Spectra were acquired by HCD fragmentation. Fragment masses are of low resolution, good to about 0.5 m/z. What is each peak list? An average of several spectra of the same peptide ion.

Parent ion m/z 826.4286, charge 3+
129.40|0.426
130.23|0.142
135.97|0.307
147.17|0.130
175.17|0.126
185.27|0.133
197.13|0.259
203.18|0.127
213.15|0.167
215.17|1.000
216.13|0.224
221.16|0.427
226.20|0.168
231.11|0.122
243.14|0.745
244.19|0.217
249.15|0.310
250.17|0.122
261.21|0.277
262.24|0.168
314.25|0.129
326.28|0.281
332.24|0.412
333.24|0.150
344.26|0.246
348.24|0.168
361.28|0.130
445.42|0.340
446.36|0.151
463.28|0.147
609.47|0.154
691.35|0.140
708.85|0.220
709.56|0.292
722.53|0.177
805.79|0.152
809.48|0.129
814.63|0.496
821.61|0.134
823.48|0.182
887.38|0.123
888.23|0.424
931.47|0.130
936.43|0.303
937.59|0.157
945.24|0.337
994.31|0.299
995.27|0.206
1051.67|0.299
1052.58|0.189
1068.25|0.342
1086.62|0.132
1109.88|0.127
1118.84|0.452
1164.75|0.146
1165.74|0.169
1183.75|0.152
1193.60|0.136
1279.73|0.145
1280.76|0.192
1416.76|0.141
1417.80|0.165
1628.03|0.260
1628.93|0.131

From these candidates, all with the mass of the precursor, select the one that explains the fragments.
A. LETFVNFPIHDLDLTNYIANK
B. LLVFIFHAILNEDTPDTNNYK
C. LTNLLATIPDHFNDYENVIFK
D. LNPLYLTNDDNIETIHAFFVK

The answer is A. The b and y ions that match come to 18 for A, 3 for B, 5 for C and 3 for D.

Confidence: almost certain
What each peak is: 215.17 (a2), 243.14 (b2), 332.24 (y3), 445.42 (y4), 135.97 (immonium Y), 936.43 (y8), 994.31 (y17++), 1051.67 (y9), 326.28 (b3-H2O), 261.21 (y2), 344.26 (b3), 708.85 (y12++), 1052.58 (y9 isotope), 823.48 (y7), 722.53 (y6), 937.59 (y8 isotope), 463.28 (a4), 1164.75 (y10), 1279.73 (y11), 1416.76 (y12), 931.47 (b8-NH3), 147.17 (y1), 314.25 (y3-H2O), 887.38 (y15++)